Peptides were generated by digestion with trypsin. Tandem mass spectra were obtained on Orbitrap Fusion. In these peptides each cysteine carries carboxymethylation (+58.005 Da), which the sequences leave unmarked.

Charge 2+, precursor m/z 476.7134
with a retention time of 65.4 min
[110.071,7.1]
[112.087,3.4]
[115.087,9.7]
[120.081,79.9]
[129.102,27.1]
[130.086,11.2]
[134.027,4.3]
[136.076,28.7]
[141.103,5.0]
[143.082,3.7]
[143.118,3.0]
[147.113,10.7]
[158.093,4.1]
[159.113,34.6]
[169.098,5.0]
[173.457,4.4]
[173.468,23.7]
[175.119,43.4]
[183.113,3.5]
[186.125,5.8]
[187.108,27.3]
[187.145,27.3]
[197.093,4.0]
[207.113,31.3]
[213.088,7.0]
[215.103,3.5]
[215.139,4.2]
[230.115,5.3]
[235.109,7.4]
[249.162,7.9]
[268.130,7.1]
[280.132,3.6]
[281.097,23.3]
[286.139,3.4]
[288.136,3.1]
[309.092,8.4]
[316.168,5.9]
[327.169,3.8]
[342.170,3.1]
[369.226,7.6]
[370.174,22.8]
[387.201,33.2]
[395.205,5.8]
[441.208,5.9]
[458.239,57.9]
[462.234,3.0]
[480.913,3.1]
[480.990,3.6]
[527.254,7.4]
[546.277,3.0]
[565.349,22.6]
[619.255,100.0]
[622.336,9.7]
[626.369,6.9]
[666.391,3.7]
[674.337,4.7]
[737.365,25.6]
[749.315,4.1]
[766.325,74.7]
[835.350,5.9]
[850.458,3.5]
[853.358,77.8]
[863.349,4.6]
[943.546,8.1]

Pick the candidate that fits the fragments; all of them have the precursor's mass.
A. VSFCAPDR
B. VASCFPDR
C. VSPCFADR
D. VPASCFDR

Best fit: A

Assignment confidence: 0.99
Fragment ions: 619.255 -> y5, 120.081 -> Imm-F, 853.358 -> y7, 766.325 -> y6, 458.239 -> y4, 175.119 -> y1, 159.113 -> a2, 387.201 -> y3, 207.113 -> internal SF-CO, 187.108 -> b2, 281.097 -> internal FC-CO, 370.174 -> y3-NH3, 309.092 -> internal FC, 235.109 -> internal SF, 213.088 -> internal PD, 835.350 -> y7-H2O, 441.208 -> y4-NH3, 316.168 -> b3-H2O, 169.098 -> b2-H2O, 158.093 -> y1-NH3, 112.087 -> Imm-R-NH3